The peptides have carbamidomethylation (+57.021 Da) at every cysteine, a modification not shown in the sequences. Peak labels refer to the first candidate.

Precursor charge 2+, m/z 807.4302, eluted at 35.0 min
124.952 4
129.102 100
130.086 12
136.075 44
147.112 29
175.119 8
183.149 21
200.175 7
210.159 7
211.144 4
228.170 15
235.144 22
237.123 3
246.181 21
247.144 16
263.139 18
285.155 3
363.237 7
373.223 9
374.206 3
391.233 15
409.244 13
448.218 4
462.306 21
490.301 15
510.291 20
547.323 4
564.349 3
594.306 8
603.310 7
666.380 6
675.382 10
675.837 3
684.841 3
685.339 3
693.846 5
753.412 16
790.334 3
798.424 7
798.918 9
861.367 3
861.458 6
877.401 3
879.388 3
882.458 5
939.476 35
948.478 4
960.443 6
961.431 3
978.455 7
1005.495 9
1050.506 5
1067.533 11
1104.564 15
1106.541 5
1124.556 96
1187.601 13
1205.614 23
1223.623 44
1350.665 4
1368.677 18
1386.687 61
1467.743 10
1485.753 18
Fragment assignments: 147.112 = y1, 246.181 = y2, 409.244 = y3, 510.291 = y4, 666.380 = y6, 753.412 = y7, 882.458 = y8, 939.476 = y9, 1067.533 = y10, 1124.556 = y11, 1223.623 = y12, 1386.687 = y13, 693.846 = y13(2+), 1485.753 = y14, 228.170 = b2, 391.233 = b3, 490.301 = b4, 547.323 = b5, 675.382 = b6, 948.478 = b9, 1005.495 = b10, 1104.564 = b11, 1205.614 = b12, 603.310 = b12(2+), 1368.677 = b13, 684.841 = b13(2+), 1467.743 = b14, 129.102 = y1-18, 130.086 = y1-17, 1050.506 = y10-17, 1106.541 = y11-18, 685.339 = y13-17(2+), 210.159 = b2-18, 211.144 = b2-17, 373.223 = b3-18, 374.206 = b3-17, 1187.601 = b12-18, 594.306 = b12-18(2+), 1350.665 = b13-18, 675.837 = b13-18(2+), 200.175 = a2, 363.237 = a3, 462.306 = a4, 798.424 = parent-18(2+), 798.918 = parent-17(2+), 235.144 = internal-VY-28, 263.139 = internal-VY, 285.155 = internal-VGQ, 448.218 = internal-YVGQ, 136.075 = immonium Y
Hits:
1. KVYVGQGESGVTYVK (0.99)
Formula: C73H116N18O23; Calculated monoisotopic mass: 1612.8461 Da; Share of listed intensity explained: 90%; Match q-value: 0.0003; Neutral mass: 1612.846 Da; Stretches of unproven order: none

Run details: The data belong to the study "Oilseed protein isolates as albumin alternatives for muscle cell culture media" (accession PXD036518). Conditions of this sample: organism: Brassica napus; material: rapeseed protein isolate; extract: alkaline extraction, acid precipitation, soluble at pH 7.2, ultrafiltration 3 kDa. The proteins underwent trypsin digestion. MS instrument: Orbitrap Exploris 480 | fragmentation: HCD.